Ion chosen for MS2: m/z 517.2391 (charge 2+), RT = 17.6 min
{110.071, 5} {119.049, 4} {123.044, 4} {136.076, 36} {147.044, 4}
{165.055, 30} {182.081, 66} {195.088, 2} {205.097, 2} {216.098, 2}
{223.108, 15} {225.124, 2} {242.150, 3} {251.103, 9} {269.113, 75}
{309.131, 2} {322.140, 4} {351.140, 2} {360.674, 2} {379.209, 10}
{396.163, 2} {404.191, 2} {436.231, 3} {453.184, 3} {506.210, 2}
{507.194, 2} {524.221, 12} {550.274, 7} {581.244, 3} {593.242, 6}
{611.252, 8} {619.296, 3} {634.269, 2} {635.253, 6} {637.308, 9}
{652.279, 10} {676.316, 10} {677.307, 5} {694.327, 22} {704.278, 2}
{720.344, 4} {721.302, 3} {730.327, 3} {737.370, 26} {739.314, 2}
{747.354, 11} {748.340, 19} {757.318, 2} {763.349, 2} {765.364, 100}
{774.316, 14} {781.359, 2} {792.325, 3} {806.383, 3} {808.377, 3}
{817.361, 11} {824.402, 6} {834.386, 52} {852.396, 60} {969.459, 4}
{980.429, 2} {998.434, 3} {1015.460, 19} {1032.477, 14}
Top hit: IQHGNSGASY
ID confidence: high, 99%
Elemental formula: C43H64N14O16; Calculated mass: 1032.4625 Da; Precursor mass error: +1.1 ppm; Explained intensity: 74%; Cleavages seen: 8 of 9; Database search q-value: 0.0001; Protein match: Transmembrane channel-like protein 5 (TMC5, Q6UXY8); Taxon: Homo sapiens; Precursor neutral mass: 1032.464 Da; Order not shown by the fragments: I1-Q2
Peak assignments:
110.071 imm. H
136.076 imm. Y
182.081 y1
195.088 int(HG)
216.098 int(SGA)
225.124 b2-NH3
242.150 b2
251.103 y2-H2O
269.113 y2
309.131 int(HGN)
322.140 y3-H2O
379.209 b3
396.163 int(HGNS)
436.231 b4
550.274 b5
619.296 b6-H2O
637.308 b6
676.316 b7-H2O
677.307 b7-NH3
694.327 b7
737.370 a8
747.354 b8-H2O
748.340 b8-NH3
765.364 b8
774.316 y8-H2O
792.325 y8
824.402 a9
834.386 b9-H2O
852.396 b9

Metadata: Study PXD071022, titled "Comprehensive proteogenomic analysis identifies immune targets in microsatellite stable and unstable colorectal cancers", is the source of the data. This sample is of Homo sapiens origin. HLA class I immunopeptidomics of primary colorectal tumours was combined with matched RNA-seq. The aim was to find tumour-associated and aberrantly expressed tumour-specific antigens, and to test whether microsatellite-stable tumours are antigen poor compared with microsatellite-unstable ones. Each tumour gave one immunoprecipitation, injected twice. The sample: material: primary tumor tissue (colon); clinical group: colorectal adenocarcinoma; extract: HLA class I peptides (W6/32 immunoprecipitation). The peptides were measured without protease digestion. The peptides were measured on Orbitrap Ascend.